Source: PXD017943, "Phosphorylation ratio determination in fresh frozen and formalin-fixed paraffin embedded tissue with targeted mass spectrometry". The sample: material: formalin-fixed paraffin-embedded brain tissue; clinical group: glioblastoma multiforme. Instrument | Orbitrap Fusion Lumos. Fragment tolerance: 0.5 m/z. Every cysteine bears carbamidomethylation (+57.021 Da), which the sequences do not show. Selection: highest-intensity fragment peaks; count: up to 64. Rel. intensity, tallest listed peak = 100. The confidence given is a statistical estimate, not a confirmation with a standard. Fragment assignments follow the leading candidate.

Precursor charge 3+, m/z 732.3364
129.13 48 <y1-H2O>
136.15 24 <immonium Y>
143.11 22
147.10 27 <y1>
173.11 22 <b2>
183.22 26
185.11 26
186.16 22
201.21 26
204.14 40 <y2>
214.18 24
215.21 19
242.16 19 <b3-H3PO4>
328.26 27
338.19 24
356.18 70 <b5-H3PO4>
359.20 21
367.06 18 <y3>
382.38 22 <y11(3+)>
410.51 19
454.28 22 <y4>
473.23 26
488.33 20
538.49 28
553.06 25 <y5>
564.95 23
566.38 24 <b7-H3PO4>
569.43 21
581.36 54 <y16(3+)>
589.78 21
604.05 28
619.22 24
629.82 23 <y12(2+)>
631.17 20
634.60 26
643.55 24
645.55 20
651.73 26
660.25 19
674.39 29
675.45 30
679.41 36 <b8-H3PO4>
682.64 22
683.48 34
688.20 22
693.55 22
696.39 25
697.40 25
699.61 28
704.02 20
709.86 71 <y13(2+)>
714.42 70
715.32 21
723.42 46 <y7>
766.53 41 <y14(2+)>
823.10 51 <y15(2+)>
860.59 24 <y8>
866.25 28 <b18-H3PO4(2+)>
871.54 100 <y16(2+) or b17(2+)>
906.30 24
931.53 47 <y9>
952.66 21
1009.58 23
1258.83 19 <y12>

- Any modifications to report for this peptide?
  Yes. Modification(s): phosphorylation on S3.

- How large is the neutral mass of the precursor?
  Applying (m/z − 1.00728) × 3 yields 2193.987 Da.

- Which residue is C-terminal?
  The residue is lysine (K).

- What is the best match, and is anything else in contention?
  GDS(ph)GGPLLCNNVAHGIVSYGK
P(correct): 0.99

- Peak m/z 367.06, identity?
  The identity of the m/z 367.06 peak is y3: the last 3 residues (YGK), charge 1+.

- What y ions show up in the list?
  y1, y2, y3, y4, y5, y7, y8, y9, y11, y12, y13, y14, y15 and y16.

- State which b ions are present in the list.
  b2.